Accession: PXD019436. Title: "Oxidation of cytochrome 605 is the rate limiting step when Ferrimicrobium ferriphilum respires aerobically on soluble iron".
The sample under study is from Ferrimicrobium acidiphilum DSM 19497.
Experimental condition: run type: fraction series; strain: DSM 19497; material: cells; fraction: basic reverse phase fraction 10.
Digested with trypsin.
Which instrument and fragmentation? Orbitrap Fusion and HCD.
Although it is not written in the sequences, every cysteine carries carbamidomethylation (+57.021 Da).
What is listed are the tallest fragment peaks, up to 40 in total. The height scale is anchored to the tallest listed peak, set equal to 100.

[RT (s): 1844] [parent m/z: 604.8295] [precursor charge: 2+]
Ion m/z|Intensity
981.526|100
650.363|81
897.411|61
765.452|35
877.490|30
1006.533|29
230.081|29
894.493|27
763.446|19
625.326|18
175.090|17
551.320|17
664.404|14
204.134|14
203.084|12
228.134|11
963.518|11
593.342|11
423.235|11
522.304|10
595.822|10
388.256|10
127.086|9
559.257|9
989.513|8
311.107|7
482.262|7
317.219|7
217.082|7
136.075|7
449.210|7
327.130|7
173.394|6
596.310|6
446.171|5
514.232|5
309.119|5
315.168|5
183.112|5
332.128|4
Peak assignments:
204.134 → y2+ +GK
317.219 → y3+ +L
388.256 → y4+ +A
551.320 → y5+ +Y
664.404 → y6+ +L
765.452 → y7+ +T
894.493 → y8+ +E
981.526 → y9+ +S
228.134 → b3+ +AGV
315.168 → b4+ +S
963.518 → y9-H2O+
482.262 → y9-H2O++
595.822 → precursor-H2O++
217.082 → int. SE
136.075 → imm(Y)
Putative IDs:
#1 AGVSETLYALGK - 0.99
Error: -0.3 ppm; Matched intensity: 41%; Cleavages seen: 8 of 11; Protein match: L-lactate dehydrogenase [cytochrome] (lldD, A0A0D8FUI1); Residues: 358-369; Order taken from the database: A1-V3, G11-K12